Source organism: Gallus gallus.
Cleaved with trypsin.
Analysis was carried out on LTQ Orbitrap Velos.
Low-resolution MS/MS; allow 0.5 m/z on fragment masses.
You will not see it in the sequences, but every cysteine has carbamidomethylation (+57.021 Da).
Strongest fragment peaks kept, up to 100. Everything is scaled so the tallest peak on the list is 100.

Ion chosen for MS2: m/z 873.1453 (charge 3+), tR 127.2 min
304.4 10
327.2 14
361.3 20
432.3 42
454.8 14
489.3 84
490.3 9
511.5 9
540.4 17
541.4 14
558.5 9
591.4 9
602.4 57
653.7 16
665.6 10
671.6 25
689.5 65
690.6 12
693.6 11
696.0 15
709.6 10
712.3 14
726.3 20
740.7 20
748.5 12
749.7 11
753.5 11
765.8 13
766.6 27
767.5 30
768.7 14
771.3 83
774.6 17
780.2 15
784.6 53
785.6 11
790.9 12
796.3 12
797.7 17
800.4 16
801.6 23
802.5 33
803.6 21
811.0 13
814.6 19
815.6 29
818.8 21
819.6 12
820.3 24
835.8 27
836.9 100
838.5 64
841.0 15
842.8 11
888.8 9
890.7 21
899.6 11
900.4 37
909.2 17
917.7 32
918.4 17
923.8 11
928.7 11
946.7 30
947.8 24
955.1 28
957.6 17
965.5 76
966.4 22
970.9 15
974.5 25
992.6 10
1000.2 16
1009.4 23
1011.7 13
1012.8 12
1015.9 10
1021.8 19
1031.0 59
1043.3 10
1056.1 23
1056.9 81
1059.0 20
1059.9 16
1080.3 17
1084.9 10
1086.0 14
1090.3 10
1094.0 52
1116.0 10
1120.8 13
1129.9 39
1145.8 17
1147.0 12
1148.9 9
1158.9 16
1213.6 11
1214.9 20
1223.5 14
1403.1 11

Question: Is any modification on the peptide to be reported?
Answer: Negative.

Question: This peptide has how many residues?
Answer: It contains 27 residues.

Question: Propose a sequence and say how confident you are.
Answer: TATANVLLSPFSLATALSGLSLGAGER (confident)

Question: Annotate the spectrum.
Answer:
  304.4 y2
  327.2 b4-H2O
  361.3 y3
  432.3 y4
  489.3 y5
  490.3 y5 isotope
  602.4 y6
  689.5 y7
  690.6 y7 isotope
  767.5 b8-NH3
  768.7 b8-NH3 isotope
  780.2 b16++
  784.6 b8
  785.6 b8 isotope
  802.5 y8
  803.6 y8 isotope
  836.9 b17++
  917.7 y19++
  965.5 b20++
  1031.0 y21++
  1080.3 y22++
  1094.0 b23++
  1223.5 y25++